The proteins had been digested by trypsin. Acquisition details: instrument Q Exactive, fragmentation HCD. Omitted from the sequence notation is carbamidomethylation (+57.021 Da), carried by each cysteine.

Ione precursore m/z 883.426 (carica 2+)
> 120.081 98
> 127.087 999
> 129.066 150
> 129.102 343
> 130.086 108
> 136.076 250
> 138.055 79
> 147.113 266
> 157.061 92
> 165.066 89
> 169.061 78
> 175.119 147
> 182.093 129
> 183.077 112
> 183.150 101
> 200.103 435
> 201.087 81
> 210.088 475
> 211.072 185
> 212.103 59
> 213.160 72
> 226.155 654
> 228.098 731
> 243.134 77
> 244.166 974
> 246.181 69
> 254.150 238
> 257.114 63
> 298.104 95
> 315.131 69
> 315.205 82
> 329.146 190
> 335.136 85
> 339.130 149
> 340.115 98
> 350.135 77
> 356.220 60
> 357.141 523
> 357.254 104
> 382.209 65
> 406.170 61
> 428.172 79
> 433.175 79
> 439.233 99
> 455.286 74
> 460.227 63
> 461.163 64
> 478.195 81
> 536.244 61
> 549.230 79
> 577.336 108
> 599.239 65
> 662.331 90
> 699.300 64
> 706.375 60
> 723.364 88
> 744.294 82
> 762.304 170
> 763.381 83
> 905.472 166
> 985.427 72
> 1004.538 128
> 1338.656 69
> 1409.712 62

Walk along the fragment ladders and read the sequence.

The 2+ precursor ion, m/z 883.426, has neutral mass 1764.837 Da.

In the y series, reading runs from the C-terminus and begins at water plus a proton (19.018):
y1 147.113: +128.095 = K
y2 244.166: +97.053 = P
y3 357.254: +113.088 = L/I
y5 577.336: +220.082 = a gap consistent with G + Y
y6 706.375: +129.039 = E
y8 905.472: +199.097 = a gap consistent with A + Q
y9 1004.538: +99.066 = V
y ion 1338.656: +334.118 = a gap, not read here
y ion 1409.712: +71.056 = A
From the last y ion to the intact peptide (MH+): 356.13 = a gap, not read here

b series, read from the N-terminus, beginning at a proton (1.007):
b1 157.061: +156.054 = N with the terminal +42.01
b2 228.098: +71.037 = A
b3 357.141: +129.043 = E
b4 428.172: +71.031 = A
b6 599.239: +171.067 = a gap consistent with G + N
b7 762.304: +163.065 = Y

These steps get as far as [Acetyl]-NAEA[171.067]YV[199.097]E[220.082]LPK, leaving the gaps open. L is written for L/I.

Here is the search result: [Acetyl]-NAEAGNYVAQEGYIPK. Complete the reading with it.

GN accounts for the 171.067 gap (calc. 171.064).
AQ accounts for the 199.097 gap (calc. 199.096).
GY accounts for the 220.082 gap (calc. 220.085).
Peptide mass: 1764.832 Da (calculated).

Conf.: 85%
Assigned peaks:
mz,ion
147.113,y1
244.166,y2
357.254,y3
577.336,y5
706.375,y6
905.472,y8
1004.538,y9
1338.656,y12
1409.712,y13
157.061,b1
228.098,b2
357.141,b3
428.172,b4
599.239,b6
762.304,b7
129.102,y1-18
130.086,y1-17
226.155,y2-18
210.088,b2-18
211.072,b2-17
339.130,b3-18
340.115,b3-17
744.294,b7-18
129.066,a1
200.103,a2
329.146,a3
183.077,internal AE-18
201.087,internal AE
315.131,internal QEG
335.136,internal GNY
350.135,internal EGY
406.170,internal AGNY
478.195,internal QEGY
136.076,Imm-Y